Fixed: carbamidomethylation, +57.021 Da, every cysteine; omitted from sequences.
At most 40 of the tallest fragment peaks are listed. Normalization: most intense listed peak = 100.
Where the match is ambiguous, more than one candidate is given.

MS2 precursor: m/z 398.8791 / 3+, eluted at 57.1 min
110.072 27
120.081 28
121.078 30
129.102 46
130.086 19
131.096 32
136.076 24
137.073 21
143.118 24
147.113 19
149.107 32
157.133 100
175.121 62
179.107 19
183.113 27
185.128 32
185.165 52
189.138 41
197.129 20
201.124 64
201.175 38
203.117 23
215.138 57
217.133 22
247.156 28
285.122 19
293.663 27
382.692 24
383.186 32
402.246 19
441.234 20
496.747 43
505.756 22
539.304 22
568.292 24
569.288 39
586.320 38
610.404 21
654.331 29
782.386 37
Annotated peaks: 175.121 [y1] | 402.246 [y3] | 539.304 [y4] | 654.331 [y5] | 782.386 [y6] | 441.234 [y7^2+] | 505.756 [y8^2+] | 185.128 [b2] | 382.692 [y6-H2O^2+] | 383.186 [y6-NH3^2+] | 496.747 [y8-H2O^2+] | 157.133 [a2] | 110.072 [imm. H]
ID: ALEVQDHNLR
Posterior probability: 99%
Other candidates: none found
Modifications: none
Elemental formula: C50H83N17O17
Error: +0.2 ppm
Bonds covered: 7 of 9
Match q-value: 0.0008
Measured neutral mass: 1193.615 Da
Peptide ends: one end was not made by the enzyme
Order not shown by the fragments: A1-L2, N8-L9

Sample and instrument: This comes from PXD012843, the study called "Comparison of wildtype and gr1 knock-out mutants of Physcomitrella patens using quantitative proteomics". Species of origin: Physcomitrium patens. Sample details: material: protonema; treatment: high light; time: 1 h; mixed genotypes: wild type background (plastid roGFP2 sensor line) and gr1 knockout. Protease for the digest: trypsin. The instrument in this experiment was Q Exactive; ions were fragmented by HCD.